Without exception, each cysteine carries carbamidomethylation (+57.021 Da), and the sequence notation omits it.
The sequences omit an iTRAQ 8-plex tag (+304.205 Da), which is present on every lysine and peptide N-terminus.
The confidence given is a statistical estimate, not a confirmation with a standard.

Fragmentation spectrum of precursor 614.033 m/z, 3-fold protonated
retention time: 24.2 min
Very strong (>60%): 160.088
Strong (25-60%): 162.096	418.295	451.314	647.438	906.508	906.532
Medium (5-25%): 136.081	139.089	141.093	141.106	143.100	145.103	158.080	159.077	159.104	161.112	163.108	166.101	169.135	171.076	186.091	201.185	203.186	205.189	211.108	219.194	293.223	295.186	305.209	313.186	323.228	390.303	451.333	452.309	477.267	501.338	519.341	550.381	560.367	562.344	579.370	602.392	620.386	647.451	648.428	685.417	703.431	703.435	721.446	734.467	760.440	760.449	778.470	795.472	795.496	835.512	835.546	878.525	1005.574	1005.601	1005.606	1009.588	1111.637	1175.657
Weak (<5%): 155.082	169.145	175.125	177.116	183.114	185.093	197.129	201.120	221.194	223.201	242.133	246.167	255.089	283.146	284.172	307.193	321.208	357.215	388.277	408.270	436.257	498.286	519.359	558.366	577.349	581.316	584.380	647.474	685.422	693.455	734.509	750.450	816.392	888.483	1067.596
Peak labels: y1 (451.314), y2 (550.381), y3 (647.438), y4 (734.467), y5 (835.512), b1 (418.295), b2 (519.341), b3 (620.386), b4 (721.446), b5 (778.470), b6 (906.532), b7 (1005.601), b2-H2O (501.338), b3-H2O (602.392), b4-H2O (703.431), b5-H2O (760.449), b9-H2O (1175.657), a1 (390.303), a6 (878.525), tag ion (305.209)
Candidate peptides: {"LTTTGQVTSPVK": 0.99}
Molecular formula: C67[13C]14H142N20[15N]2O25 | Matched intensity: 36% | Protein match: DNA ligase 3 (Lig3, P97386) | Position in protein: 203-214 | Neutral mass: 1839.077 Da | Order taken from the database: none

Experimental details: The sample under study is from Mus musculus. Experimental condition: material: cultured fibroblast cells; time: 24 h treatment; medium: DMEM with 10% fetal bovine serum; mixed in run: normal NIH-3T3 and Ras-transformed NIH-3T3 cells treated with vehicle (DMSO), geldanamycin, PU-H71 or pochoxime A. Proteins were cut into peptides with trypsin. The instrument was TripleTOF 5600.